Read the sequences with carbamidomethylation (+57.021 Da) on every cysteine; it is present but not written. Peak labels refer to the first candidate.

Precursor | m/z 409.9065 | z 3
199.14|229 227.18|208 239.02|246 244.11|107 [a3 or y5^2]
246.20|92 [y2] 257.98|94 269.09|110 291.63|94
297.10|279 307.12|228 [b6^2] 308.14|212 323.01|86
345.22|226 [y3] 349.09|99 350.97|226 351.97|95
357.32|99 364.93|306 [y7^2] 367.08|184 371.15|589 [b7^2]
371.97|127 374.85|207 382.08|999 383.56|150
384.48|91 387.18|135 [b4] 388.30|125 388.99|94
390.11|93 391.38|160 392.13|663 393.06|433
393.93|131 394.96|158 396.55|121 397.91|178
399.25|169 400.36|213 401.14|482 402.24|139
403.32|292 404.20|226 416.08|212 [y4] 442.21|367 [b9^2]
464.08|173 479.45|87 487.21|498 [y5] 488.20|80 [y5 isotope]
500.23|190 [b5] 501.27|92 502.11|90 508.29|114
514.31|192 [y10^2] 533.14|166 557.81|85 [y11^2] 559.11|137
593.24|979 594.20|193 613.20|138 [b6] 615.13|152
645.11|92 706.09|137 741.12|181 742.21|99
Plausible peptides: {"ISADILQAAVAR": "confident"}
PTMs: none | Formula: C53H94N16O17 | Theoretical neutral mass: 1226.6983 Da | Bond coverage: 9 of 11 | Protein: phosphoglucomutase (alpha-D-glucose-1,6-bisphosphate-dependent) (KP509_39G013100, A0A8T2PY76)

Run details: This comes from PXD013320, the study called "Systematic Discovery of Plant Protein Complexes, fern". Material from Ceratopteris richardii was analysed. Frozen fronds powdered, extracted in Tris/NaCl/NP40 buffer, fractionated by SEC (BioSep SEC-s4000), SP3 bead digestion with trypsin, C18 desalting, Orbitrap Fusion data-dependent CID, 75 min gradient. Sample conditions: run type: fraction series; material: frond extract; extract: native extract, size exclusion chromatography. Proteolysis was carried out with trypsin. Instrument = Orbitrap Fusion. Low-resolution MS/MS; allow 0.5 m/z on fragment masses.